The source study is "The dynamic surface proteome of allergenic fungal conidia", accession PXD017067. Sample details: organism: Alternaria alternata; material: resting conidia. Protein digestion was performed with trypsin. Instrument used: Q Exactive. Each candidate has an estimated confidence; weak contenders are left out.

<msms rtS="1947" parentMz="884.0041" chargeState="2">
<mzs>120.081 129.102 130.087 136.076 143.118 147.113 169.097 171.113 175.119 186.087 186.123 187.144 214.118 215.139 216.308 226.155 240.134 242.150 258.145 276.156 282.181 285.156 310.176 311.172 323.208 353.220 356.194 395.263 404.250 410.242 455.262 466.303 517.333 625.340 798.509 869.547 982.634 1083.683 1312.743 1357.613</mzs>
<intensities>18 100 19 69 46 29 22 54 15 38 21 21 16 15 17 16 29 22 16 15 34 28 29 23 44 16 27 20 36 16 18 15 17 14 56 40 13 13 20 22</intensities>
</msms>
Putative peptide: AVANVNDTIAPALIKEK
Estimated confidence: 0.99
Formula: C78H135N21O25; Calculated monoisotopic mass: 1765.9938 Da; Mass error: -0.1 ppm; Backbone bonds with an ion: 12 of 16; Residues whose order the peaks leave open: A1-V2, N6-D7, P11-L13
Interpreted peaks:
129.102  y1-H2O
130.087  y1-NH3
143.118  a2
147.113  y1
169.097  int AP
171.113  b2
186.087  int AN
186.123  int NV-CO
187.144  int TI-CO
214.118  int NV
215.139  int TI
240.134  int APA
242.150  b3
258.145  y2-H2O
276.156  y2
282.181  int IAP
285.156  int VAN
353.220  int IAPA
356.194  b4
395.263  int PALI
404.250  y3
455.262  b5
517.333  y4
798.509  y7
869.547  y8
982.634  y9
1083.683  y10
1312.743  y12